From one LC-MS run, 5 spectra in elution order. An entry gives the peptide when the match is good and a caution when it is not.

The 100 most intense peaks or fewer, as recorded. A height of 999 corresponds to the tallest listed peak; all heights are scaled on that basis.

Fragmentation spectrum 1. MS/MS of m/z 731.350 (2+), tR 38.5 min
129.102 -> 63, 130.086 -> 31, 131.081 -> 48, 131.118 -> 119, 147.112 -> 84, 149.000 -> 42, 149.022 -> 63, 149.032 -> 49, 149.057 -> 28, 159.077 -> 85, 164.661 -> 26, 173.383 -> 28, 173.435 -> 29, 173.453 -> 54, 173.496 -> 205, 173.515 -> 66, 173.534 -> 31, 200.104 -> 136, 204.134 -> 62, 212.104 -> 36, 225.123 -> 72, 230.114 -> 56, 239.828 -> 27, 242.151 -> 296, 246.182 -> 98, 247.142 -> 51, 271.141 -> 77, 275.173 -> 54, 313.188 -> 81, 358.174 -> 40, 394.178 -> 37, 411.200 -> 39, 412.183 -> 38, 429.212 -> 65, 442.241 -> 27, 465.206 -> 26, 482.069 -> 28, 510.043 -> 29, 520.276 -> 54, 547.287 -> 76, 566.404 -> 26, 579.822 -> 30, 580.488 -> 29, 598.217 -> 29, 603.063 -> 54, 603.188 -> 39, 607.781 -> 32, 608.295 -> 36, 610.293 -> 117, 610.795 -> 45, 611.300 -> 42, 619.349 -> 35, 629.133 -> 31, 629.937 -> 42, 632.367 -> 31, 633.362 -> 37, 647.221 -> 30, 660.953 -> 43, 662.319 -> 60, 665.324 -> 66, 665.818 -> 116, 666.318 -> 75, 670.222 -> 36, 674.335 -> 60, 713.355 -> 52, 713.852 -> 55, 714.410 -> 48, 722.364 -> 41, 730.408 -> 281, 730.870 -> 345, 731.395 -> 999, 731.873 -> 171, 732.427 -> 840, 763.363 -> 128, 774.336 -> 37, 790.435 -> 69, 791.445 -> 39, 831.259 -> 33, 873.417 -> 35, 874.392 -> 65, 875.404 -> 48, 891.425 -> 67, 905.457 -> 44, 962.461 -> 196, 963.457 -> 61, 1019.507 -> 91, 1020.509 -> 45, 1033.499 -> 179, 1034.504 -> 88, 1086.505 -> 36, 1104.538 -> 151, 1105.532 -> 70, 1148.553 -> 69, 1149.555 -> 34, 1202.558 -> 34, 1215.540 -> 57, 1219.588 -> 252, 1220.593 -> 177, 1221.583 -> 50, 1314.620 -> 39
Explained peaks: no ion series assigned
Peptide call: no confident match

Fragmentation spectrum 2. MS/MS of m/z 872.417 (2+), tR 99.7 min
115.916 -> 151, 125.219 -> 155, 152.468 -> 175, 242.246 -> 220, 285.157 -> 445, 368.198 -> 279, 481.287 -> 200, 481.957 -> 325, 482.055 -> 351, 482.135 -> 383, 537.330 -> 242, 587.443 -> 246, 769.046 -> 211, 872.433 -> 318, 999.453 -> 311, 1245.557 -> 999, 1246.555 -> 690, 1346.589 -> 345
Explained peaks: y11 = 1245.557, y12 = 1346.589, b3 = 285.157, y11 iso1 = 1246.555
Peptide call: IGNITPADAGTYYC(+58.01)VK
How sure: 60%

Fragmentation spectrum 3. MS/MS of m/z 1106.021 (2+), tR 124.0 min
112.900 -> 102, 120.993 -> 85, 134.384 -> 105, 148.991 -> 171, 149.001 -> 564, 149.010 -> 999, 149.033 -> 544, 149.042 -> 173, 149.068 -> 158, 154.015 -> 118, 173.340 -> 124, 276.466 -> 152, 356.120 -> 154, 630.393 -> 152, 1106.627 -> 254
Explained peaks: y5 = 630.393
Peptide call: QDAVMQQVFQMC(+58.01)NTLLQR
How sure: 50%

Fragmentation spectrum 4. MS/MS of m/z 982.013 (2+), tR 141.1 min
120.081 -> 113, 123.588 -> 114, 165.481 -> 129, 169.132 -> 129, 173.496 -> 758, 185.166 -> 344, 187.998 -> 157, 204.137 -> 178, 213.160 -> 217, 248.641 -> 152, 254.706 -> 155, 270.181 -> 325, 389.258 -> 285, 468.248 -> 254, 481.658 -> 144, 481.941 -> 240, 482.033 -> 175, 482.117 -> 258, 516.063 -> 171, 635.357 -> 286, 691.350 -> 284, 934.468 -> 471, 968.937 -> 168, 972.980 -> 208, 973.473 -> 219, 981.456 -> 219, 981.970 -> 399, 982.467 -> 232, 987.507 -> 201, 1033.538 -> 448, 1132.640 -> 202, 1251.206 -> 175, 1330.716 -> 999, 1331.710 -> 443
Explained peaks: y2 = 204.137, y6 = 691.350, y9 = 934.468, y10 = 1033.538, y13 = 1330.716, b2 = 213.160, b3 = 270.181, a2 = 185.166, F immonium = 120.081, y13 iso1 = 1331.710
Peptide call: VLGFSEPTVVTAALNC(+58.01)VGK
How sure: 90%

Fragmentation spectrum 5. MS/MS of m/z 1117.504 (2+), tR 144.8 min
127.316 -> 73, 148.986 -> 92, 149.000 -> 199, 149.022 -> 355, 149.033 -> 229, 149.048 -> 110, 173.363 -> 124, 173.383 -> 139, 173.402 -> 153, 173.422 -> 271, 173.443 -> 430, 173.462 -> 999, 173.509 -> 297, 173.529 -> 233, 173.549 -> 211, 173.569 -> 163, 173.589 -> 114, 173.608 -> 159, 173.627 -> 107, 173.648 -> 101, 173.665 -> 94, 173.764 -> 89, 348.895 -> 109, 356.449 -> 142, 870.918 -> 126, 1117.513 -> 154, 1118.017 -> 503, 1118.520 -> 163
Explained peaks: no ion series assigned
Peptide call: no peptide assigned

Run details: Organism of origin: Homo sapiens. Conditions of this sample: material: immortalized podocytes, streptavidin pulldown; treatment: BioID bait Rac1; genotype: wild type. Digestion: trypsin. Acquisition instrument: Orbitrap Fusion.